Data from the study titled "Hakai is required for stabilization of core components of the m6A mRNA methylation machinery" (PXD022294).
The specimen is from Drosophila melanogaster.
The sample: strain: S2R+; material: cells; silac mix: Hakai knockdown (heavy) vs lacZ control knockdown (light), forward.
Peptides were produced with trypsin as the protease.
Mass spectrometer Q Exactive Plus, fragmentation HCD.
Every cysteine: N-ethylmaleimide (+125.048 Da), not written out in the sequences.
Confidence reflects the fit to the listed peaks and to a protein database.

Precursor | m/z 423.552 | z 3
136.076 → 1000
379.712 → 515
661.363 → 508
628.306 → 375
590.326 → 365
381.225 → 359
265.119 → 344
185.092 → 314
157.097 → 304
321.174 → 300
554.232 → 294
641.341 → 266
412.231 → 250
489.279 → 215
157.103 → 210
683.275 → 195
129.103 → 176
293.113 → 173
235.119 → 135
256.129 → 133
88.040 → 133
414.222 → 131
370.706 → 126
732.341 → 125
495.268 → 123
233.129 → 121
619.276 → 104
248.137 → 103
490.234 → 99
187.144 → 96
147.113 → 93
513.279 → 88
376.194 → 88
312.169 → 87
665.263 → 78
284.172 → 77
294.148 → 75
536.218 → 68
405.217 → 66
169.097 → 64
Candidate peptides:
#1 RSPATDPYPHK (high)
PTMs: none; Calculated monoisotopic mass: 1267.6309 Da; Intensity explained: 42%; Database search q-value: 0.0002; Residues the ladder does not order: R1-A4, P7-Y8
Marked peaks:
- 88.040: Imm-D
- 129.103: y1-H2O
- 136.076: Imm-Y
- 147.113: y1
- 248.137: b5-H2O^2+
- 256.129: int(SPA)
- 284.172: y2
- 321.174: y5^2+
- 381.225: y3
- 412.231: b4
- 495.268: b5-H2O
- 513.279: b5
- 628.306: b6
- 641.341: y5